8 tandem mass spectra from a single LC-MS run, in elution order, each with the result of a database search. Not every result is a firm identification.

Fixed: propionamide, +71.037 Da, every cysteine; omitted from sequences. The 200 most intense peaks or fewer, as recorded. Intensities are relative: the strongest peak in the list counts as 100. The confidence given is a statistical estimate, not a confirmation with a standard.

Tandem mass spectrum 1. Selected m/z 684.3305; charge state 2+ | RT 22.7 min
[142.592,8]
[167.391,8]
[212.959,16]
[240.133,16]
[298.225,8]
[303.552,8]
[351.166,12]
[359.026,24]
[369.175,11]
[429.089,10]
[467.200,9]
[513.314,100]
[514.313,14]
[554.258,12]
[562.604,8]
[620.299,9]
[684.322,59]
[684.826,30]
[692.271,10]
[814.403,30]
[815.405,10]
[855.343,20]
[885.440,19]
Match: unidentified

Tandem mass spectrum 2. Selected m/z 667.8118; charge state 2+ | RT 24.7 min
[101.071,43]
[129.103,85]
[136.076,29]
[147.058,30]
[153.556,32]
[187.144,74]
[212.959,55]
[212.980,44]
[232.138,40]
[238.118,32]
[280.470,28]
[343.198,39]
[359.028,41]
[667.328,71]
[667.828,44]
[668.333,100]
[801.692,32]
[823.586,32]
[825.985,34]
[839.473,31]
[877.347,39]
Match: KMMEDGINSPGR
Conf.: 0.45
Peak assignments: 232.14 is y2

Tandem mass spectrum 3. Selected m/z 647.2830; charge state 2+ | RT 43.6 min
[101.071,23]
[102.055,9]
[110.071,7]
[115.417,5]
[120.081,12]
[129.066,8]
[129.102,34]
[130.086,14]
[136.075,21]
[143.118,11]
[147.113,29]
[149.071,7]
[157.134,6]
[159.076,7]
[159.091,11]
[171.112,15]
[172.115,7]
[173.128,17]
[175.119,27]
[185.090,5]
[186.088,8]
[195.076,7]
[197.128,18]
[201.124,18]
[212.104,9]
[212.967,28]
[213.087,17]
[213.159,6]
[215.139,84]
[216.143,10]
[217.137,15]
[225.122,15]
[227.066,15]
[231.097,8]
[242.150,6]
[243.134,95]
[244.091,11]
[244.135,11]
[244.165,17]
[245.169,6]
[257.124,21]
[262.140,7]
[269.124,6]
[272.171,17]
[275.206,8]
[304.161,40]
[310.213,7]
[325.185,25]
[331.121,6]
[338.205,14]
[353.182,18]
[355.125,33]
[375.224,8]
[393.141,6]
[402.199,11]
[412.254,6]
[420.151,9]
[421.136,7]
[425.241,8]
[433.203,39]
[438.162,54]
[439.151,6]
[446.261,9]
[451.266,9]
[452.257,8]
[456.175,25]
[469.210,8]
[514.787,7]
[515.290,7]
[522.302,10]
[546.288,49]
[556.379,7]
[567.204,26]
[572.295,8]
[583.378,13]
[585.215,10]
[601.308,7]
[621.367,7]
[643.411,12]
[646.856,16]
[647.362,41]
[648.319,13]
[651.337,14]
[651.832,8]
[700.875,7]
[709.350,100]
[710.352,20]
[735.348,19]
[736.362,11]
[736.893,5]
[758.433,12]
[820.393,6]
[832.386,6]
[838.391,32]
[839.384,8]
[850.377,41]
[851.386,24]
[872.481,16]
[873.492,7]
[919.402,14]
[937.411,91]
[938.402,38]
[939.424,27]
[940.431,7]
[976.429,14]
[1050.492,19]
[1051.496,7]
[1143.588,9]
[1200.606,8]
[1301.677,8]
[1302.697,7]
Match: no reliable match

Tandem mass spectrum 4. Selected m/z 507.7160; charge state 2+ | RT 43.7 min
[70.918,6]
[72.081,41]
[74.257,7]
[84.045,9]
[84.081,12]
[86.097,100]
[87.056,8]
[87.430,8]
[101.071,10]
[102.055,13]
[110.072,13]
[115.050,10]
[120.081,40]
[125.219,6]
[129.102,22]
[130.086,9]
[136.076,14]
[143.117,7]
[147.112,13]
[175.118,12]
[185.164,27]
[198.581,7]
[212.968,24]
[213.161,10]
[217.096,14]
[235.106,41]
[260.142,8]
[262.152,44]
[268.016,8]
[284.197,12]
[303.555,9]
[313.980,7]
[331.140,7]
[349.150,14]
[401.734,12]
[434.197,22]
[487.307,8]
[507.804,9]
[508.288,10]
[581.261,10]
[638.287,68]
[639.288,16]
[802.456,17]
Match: no reliable match

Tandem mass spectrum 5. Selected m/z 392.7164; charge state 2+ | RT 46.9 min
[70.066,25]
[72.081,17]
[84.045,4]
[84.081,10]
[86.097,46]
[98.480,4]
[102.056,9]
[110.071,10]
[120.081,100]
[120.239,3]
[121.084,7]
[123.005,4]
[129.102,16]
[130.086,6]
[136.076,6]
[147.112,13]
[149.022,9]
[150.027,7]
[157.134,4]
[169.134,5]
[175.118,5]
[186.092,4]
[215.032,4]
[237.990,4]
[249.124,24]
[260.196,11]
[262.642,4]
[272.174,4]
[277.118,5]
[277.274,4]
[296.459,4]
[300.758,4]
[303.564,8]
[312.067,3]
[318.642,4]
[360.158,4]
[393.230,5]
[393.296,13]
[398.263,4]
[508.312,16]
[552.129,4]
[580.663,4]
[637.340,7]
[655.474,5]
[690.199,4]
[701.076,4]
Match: unidentified

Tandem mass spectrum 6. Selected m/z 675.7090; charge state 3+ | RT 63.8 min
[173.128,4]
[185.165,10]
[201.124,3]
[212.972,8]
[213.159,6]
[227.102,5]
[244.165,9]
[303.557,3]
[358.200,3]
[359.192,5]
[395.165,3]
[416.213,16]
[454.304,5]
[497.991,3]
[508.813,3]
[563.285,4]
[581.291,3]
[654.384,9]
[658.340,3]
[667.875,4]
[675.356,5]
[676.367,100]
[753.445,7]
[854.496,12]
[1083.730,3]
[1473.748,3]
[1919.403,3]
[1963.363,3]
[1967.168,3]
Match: no peptide assigned

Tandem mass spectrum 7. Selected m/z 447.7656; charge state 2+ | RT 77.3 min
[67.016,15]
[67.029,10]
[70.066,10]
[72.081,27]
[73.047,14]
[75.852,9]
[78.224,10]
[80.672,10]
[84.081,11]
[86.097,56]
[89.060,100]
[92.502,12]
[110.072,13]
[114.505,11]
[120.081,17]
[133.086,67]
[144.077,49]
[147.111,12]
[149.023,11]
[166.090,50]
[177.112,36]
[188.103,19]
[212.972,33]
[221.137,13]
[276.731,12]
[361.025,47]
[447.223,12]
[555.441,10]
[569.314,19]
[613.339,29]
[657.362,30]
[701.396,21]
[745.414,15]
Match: no reliable match

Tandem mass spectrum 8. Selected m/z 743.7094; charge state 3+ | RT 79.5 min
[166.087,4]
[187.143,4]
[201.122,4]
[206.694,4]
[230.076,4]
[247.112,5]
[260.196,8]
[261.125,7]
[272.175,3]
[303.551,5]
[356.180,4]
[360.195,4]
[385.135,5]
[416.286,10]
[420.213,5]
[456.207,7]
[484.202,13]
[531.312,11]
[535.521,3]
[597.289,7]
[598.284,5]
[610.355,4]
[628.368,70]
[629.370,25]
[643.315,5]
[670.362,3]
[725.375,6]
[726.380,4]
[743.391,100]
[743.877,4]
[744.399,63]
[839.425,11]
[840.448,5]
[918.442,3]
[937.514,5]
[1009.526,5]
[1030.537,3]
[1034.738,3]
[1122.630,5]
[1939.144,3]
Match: VM[+15.9949]LPGQCQYLGLPVADYFK
Conf.: 0.90
Modified residues: oxidation on M2 | Formula: C103H157N23O28S2 | Error: +2.4 ppm | Backbone bonds with an ion: 6 of 18 | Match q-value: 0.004
Peak assignments: 247.11 is b2 | 360.20 is b3 | 420.21 is y7(2+) | 643.32 is y5 | 839.43 is y7 | 1009.53 is y9 | 1122.63 is y10

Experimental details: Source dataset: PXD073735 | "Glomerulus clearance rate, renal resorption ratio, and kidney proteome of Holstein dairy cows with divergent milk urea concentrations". Sample: Bos taurus. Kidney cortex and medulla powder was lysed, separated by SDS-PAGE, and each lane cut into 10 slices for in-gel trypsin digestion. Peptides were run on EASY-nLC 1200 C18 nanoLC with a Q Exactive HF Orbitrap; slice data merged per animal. Recorded for this sample: strain: German Holstein; material: kidney cortex and medulla; medium: total mixed ration, 15% crude protein. Digestion: trypsin. The spectra were recorded on Q Exactive HF.